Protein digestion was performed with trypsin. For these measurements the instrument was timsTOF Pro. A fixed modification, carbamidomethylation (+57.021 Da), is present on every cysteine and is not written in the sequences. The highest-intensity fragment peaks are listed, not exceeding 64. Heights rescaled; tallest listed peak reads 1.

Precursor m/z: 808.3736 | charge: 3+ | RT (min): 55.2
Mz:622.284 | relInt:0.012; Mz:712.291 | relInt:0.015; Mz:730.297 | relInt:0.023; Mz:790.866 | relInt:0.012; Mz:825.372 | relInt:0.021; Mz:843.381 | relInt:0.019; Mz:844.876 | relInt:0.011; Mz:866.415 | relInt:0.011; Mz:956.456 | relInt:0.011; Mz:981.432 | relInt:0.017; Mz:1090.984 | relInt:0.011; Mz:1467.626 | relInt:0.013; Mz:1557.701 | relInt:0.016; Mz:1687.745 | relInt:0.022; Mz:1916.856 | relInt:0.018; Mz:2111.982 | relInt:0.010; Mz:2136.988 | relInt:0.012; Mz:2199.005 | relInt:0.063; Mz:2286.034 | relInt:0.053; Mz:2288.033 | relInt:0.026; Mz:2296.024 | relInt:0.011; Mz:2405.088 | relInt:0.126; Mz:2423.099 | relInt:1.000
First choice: HSSSTETIIQDDKDMLDCTVK
Estimated confidence: 0.99
PTMs: only the fixed ones | Formula: C98H163N27O40S2 | Monoisotopic mass: 2422.0992 Da | Mass error: -0.1 ppm | Share of listed intensity explained: 86% | Residues whose order the peaks leave open: S4-T7, Q10-K13, C18-K21
Matched peaks: 2423.10 prec | 2199.01 y19 | 2286.03 y20 | 730.30 b7 | 825.37 b8-H2O | 843.38 b8 | 1916.86 b17 | 981.43 y8 | 1557.70 b14 | 712.29 b7-H2O | 1467.63 y12 | 622.28 y5 | 790.87 y13++ | 844.88 b15++ | 956.46 b9 | 866.42 y7 | 2111.98 y18